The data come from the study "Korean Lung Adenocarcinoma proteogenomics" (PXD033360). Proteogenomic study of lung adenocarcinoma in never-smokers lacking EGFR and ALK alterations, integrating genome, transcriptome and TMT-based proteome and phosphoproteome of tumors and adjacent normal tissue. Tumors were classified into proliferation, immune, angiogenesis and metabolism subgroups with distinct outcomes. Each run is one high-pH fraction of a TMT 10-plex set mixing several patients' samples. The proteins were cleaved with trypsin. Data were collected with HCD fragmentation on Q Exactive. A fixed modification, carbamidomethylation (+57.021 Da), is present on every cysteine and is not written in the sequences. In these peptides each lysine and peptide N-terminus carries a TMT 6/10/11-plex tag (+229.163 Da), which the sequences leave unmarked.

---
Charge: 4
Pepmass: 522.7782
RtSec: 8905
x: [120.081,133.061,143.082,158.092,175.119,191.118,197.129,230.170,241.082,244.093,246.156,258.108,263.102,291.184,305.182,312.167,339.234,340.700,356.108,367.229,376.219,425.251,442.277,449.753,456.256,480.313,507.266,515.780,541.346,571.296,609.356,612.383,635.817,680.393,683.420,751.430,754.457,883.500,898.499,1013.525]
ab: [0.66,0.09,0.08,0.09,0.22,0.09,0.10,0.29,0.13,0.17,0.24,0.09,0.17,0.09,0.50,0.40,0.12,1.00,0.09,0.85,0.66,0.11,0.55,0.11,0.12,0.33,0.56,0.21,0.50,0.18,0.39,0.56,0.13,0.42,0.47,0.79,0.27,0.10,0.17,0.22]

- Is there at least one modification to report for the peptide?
  Yes. Modification(s): oxidation on M15.

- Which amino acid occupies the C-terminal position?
  That is arginine (R).

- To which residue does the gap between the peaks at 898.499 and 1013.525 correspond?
  The two peaks differ by 115.026; this matches aspartate (D), residue mass 115.027.

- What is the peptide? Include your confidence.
  HIEAAFDQEAAAVLM[Oxidation]AR
How sure: 90%

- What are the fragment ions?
  340.700 (b4 2+), 367.229 (b1), 751.430 (b5), 376.219 (b5 2+), 120.081 (imm F), 507.266 (b7 2+), 612.383 (y6-CH4SO), 442.277 (y4-CH4SO), 541.346 (y5-CH4SO), 305.182 (b3 2+), 683.420 (y7-CH4SO), 680.393 (b4), 609.356 (b3), 480.313 (b2), 230.170 (tag ion), 754.457 (y8-CH4SO), 246.156 (y2), 175.119 (y1), 1013.525 (b7), 571.296 (b8 2+), 244.093 (int. DQ), 263.102 (int. FD), 898.499 (b6), 635.817 (b9 2+), 339.234 (a1), 449.753 (b6 2+), 883.500 (y9-CH4SO), 158.092 (y1-NH3), 258.108 (int. QE), 143.082 (int. AA)

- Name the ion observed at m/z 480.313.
  m/z 480.313 represents b2, namely the first 2 residues (HI), charge 1+.

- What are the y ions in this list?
  y1 and y2.

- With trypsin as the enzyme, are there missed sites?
  None present.